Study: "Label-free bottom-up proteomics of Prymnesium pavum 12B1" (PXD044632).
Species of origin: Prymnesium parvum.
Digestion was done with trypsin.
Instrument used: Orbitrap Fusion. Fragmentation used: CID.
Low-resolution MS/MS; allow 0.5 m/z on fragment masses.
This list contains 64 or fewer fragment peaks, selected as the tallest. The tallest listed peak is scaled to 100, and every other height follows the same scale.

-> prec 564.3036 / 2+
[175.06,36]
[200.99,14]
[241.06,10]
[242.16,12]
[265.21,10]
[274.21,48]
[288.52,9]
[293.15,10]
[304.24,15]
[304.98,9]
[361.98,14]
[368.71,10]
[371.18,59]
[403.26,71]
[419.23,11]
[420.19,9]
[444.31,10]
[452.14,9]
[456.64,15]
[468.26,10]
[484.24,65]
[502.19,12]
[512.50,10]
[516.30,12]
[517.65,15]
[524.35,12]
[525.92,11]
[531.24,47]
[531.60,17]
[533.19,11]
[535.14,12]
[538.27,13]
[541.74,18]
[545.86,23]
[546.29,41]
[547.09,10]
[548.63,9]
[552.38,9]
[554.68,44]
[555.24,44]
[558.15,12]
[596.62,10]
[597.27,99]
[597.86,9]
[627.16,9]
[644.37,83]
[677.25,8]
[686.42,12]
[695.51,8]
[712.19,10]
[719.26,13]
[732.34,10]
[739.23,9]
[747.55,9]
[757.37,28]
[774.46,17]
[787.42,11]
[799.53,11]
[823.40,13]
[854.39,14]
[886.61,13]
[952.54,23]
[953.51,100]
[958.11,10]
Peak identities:
175.06,y_1
274.21,y_2
403.26,y_3
531.24,y_4
644.37,y_5
757.37,y_6
886.61,y_7
242.16,b_3
371.18,b_4
484.24,b_5
597.27,b_6
854.39,b_8
953.51,b_9
555.24,prec-H2O++
Assignment: (fo)-AAAEIIQEVR
Certainty: 0.90
Modifications: formylation on the N-terminus | Elemental formula: C48H82N14O17 | Calculated mass: 1126.5982 Da | Mass error: -5.0 ppm | Share of listed intensity explained: 53% | Bonds covered: 7 of 9 | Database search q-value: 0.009